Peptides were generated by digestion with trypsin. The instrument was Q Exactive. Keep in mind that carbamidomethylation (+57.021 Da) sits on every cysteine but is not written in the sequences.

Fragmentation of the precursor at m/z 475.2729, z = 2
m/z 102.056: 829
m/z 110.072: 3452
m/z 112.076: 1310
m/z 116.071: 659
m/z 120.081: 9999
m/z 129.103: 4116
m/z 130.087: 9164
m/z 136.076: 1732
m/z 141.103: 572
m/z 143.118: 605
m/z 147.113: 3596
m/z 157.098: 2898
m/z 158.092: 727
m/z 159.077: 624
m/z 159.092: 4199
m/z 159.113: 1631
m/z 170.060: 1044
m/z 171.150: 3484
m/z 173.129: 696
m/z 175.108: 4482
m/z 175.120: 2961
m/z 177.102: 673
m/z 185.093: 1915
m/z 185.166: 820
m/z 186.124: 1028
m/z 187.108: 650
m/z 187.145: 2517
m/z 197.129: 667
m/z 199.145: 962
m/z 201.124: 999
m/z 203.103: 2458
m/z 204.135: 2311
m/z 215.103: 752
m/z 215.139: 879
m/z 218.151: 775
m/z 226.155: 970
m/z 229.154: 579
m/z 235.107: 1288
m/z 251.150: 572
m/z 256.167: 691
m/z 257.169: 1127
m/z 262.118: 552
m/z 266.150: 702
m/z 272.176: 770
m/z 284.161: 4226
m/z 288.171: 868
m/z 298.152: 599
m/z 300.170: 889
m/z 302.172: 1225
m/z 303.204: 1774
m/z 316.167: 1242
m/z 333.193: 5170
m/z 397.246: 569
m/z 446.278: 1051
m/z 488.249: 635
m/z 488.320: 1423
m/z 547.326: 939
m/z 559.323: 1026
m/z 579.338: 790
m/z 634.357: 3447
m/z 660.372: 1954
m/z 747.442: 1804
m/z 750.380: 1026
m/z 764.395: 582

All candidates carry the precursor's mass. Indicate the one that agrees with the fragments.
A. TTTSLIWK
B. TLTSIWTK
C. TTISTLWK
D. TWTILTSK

Best fit: C
In terms of matched b and y ions, the counts are 5 for A, 4 for B, 7 for C and 1 for D.

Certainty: almost certain, 99%
Matched peaks: 129.10 y1-18; 130.09 y1-17; 147.11 y1; 159.09 Imm-W; 175.11 a2; 185.09 b2-18; 203.10 b2; 284.16 TIS-18 internal; 302.17 TIS internal; 316.17 y2-17; 333.19 y2; 446.28 y3; 488.25 STLW internal; 547.33 y4; 634.36 y5; 747.44 y6